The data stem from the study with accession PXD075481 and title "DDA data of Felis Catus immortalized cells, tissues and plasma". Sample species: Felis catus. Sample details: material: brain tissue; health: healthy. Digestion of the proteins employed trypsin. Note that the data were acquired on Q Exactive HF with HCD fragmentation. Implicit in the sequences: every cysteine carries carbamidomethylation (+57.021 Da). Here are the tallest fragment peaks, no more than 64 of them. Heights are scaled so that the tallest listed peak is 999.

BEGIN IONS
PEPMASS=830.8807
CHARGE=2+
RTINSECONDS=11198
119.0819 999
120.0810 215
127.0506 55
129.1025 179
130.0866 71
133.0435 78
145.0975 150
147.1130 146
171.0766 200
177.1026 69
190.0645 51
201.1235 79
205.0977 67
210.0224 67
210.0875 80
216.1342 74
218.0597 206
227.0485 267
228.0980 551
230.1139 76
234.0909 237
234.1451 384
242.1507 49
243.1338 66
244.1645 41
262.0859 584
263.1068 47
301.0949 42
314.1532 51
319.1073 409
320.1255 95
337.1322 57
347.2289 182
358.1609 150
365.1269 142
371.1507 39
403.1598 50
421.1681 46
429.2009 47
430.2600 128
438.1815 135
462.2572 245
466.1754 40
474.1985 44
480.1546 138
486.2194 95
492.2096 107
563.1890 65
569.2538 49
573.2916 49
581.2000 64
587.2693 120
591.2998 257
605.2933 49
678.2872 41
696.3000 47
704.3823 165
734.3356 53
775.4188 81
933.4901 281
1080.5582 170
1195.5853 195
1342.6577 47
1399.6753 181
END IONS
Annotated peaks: 120.0810 = Imm-F; 129.1025 = y1-H2O; 130.0866 = y1-NH3; 133.0435 = Imm-C(cam); 147.1130 = y1; 177.1026 = int GF-CO; 190.0645 = int CG-CO; 201.1235 = int IS; 205.0977 = int GF; 216.1342 = y2-H2O; 218.0597 = int CG; 230.1139 = int TGA; 234.0909 = a2; 234.1451 = y2; 242.1507 = int GAI; 243.1338 = int IE; 262.0859 = b2; 301.0949 = b3-H2O; 319.1073 = b3; 320.1255 = int GFD; 347.2289 = y3; 358.1609 = int IED; 365.1269 = int CGF; 429.2009 = int AIED; 438.1815 = a4; 462.2572 = y4; 466.1754 = b4; 480.1546 = int CGFD; 563.1890 = b5-H2O; 573.2916 = y5-H2O; 581.2000 = b5; 591.2998 = y5; 704.3823 = y6; 775.4188 = y7; 933.4901 = y9; 1080.5582 = y10; 1195.5853 = y11; 1342.6577 = y12; 1399.6753 = y13
Top hit: TCGFDFTGAIEDISK - 0.99
Mods: only the fixed ones; Formula: C72H109N17O26S; Calculated mass: 1659.7450 Da; Error: +1.1 ppm; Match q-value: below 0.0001; Organism: Felis catus; Order not shown by the fragments: T1-C2, T7-G8